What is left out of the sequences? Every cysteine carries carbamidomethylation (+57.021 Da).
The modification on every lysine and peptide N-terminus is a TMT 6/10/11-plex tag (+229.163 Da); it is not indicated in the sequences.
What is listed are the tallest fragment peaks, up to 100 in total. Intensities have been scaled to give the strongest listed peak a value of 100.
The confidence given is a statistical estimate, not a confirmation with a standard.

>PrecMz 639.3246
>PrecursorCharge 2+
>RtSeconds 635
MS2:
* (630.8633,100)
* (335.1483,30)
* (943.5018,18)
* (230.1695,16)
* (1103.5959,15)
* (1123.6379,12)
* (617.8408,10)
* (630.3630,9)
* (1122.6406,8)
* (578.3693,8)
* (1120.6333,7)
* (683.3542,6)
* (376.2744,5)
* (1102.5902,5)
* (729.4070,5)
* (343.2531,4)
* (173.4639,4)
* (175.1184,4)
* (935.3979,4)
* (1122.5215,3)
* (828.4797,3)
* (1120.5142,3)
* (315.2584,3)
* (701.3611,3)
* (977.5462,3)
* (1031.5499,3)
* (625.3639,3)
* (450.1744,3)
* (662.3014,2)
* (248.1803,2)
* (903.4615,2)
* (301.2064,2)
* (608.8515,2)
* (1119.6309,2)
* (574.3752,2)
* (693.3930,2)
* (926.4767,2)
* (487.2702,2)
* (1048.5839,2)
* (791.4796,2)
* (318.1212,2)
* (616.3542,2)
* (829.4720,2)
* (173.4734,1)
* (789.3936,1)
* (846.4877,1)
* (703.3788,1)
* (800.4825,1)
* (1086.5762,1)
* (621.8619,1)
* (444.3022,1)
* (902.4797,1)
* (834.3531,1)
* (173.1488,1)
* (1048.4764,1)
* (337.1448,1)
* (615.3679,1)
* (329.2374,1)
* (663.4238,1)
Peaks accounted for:
175.1184,y(1)
230.1695,tag ion
315.2584,a(1)
318.1212,y(2)-NH3
335.1483,y(2)
343.2531,b(1)
444.3022,b(2)
450.1744,y(3)
615.3679,b(4)
729.4070,b(5)
800.4825,a(6)
828.4797,b(6)
834.3531,y(7)
926.4767,b(7)-NH3
935.3979,y(8)
943.5018,b(7)
Putative peptide: ITGNNVN[+0.9840]CR 99%
Modifications: deamidation on N7 | Mass error: -3.9 ppm | Explained intensity: 28% | Backbone bonds with an ion: 7 of 8 | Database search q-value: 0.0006 | Source protein: N-acetylmuramoyl-L-alanine amidase (CTHT_0004320, G0RZV3) | Residues: 24-32 | Measured neutral mass: 1276.635 Da | Stretches of unproven order: G3-N4

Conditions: Species sampled: Thermochaetoides thermophila. Experimental condition: strain: CGMCC 3.17990; material: mycelium; medium: CCM medium; time: 3 days growth; temperature: 30, 50 and 55 °C mixed in one TMT set; fraction: 16. The enzyme used for digestion was trypsin. Recorded with HCD fragmentation (instrument: Q Exactive Plus).